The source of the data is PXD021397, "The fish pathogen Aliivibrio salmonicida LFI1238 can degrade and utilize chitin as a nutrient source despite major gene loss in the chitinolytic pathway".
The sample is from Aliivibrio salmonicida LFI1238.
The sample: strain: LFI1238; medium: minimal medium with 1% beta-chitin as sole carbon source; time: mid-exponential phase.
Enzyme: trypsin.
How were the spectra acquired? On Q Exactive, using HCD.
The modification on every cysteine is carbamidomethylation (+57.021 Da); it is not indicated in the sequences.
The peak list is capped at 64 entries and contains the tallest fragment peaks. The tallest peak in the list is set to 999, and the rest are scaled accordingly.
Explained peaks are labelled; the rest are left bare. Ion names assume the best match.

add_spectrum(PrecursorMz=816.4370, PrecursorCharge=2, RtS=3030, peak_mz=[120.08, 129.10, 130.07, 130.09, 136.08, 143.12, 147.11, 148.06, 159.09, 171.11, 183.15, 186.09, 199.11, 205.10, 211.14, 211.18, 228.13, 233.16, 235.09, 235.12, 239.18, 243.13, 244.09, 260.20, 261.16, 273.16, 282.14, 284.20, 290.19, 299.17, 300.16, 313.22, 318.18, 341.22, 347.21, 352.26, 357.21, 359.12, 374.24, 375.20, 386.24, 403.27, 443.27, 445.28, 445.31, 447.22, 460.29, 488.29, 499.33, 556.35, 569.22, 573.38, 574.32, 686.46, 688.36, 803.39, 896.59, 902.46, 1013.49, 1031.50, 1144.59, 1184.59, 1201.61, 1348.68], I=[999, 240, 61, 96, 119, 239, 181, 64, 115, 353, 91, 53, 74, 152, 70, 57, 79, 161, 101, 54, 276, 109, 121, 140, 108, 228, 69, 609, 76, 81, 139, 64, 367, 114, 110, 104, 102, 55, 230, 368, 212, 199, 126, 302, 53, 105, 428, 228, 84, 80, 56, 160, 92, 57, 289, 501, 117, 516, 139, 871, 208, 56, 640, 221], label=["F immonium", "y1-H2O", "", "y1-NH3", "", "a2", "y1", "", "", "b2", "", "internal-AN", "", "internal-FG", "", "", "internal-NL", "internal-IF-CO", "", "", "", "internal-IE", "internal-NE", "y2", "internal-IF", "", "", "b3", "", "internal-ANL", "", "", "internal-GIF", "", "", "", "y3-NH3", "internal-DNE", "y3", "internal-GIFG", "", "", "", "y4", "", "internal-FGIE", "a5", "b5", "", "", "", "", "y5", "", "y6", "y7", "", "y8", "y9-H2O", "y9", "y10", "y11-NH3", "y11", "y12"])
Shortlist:
- LGIFGIEVDNEANLK | confident, 99%
Mass error: +1.7 ppm
Matched intensity: 75%
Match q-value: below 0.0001
Protein match: Acetate kinase (ackA, B6EI59)
Residues: 345-359
Residues the ladder does not order: L1-G2
Looks chimeric with: TPTVNEFFSFYCPHCNSFEPLIQGLKK, 4+, precursor 815.89. Ions: b2 199.11, b3 300.16, y4 445.31, y5 573.38, y6 686.46, y8 896.59